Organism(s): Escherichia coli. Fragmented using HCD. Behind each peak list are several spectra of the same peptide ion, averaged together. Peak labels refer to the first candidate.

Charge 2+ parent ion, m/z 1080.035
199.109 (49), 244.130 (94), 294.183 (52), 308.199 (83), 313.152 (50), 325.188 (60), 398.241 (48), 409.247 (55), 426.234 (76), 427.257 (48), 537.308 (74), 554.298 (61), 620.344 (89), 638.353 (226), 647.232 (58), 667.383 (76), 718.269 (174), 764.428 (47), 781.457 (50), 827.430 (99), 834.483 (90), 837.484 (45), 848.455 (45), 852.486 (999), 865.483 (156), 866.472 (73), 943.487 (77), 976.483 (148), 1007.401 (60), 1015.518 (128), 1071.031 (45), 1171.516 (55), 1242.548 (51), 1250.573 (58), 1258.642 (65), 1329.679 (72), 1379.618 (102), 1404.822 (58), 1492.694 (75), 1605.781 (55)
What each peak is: b2 (199.109), y2 (294.183), b3 (313.152), a4 (398.241), b4 (426.234), b5 (554.298), b6 (667.383), prec-H2O++ (1071.031), y8 (1171.516), y9 (1242.548), y10 (1379.618), y11 (1492.694), y12 (1605.781)
Peptide call: TPNIQIIHAGLEC[+305.0682]GLFK, 99%
Cleavages seen: 9 of 16
Taxon: Escherichia coli
Residues whose order the peaks leave open: T1-P2, G10-L15, F16-K17